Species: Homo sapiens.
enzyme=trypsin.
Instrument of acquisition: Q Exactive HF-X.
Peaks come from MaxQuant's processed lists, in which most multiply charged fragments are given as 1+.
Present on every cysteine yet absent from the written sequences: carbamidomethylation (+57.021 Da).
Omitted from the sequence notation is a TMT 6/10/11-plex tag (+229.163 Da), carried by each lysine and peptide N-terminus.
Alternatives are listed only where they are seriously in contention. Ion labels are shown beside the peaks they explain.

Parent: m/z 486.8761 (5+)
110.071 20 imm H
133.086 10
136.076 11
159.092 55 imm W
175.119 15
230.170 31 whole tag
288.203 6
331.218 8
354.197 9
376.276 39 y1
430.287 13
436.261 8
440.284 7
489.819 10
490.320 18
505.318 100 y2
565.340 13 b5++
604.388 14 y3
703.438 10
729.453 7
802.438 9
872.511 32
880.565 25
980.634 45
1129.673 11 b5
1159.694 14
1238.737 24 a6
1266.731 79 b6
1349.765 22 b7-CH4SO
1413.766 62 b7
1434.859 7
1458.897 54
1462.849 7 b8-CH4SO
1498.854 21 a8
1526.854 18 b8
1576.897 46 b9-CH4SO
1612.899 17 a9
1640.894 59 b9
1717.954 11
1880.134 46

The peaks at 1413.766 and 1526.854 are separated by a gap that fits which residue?
For a gap of 113.088, the match is leucine or isoleucine (L/I), with residue mass 113.084.

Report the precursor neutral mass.
That works out to 2429.344 Da: (m/z − 1.00728) × 5.

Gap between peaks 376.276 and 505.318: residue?
They sit 129.042 apart, and that matches glutamate (E) (residue mass 129.043).

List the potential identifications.
RKEQEHM[+15.9949]INWVEK (0.99)

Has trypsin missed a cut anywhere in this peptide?
2, located after R1 and K2.

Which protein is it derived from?
ATP synthase peripheral stalk subunit b, mitochondrial (ATP5PB, P24539), residues 209 to 221.

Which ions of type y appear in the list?
y1, y2 and y3.

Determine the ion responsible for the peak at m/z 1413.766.
The peak at m/z 1413.766 belongs to b7, i.e. the first 7 residues (RKEQEHM), charge 1+.